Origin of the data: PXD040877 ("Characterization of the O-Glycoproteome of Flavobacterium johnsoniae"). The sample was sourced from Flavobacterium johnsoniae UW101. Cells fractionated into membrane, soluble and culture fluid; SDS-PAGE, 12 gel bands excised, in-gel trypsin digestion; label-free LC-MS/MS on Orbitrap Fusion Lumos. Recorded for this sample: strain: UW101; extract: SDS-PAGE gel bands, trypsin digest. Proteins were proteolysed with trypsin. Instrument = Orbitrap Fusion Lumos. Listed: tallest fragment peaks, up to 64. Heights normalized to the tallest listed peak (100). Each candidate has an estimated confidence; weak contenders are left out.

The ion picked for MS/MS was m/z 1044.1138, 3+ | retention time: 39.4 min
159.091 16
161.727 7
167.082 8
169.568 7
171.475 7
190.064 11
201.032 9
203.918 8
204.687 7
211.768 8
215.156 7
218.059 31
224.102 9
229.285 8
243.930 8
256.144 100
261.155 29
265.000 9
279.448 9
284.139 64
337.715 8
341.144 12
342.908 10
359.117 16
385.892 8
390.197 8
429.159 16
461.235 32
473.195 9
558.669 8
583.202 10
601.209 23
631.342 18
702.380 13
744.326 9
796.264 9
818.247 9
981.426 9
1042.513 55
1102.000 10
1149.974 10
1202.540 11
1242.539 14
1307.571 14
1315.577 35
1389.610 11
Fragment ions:
159.091  imm. W
190.064  a2
218.059  b2
261.155  y2
341.144  internal-PNE
390.197  y3
429.159  internal-PDTD
461.235  y4
601.209  internal-PDTDGD
631.342  y6
702.380  y7
1042.513  y10
1202.540  y11
1315.577  y25 2+
Interpretation: GC(+57.02)PWPDTDGDGILDKDDAC(+57.02)PNEAGLAENK
Chance of being right: 90%
Modifications: carbamidomethylation on C2 and carbamidomethylation on C19; Theoretical neutral mass: 3129.3292 Da; Precursor error: -3.1 ppm; Explained intensity: 41%; Protein's organism: Flavobacterium johnsoniae; Precursor neutral mass: 3129.320 Da; Residues whose order the peaks leave open: G1-C2, P3-W4, P5-A18, P20-E22, G24-L25, N28-K29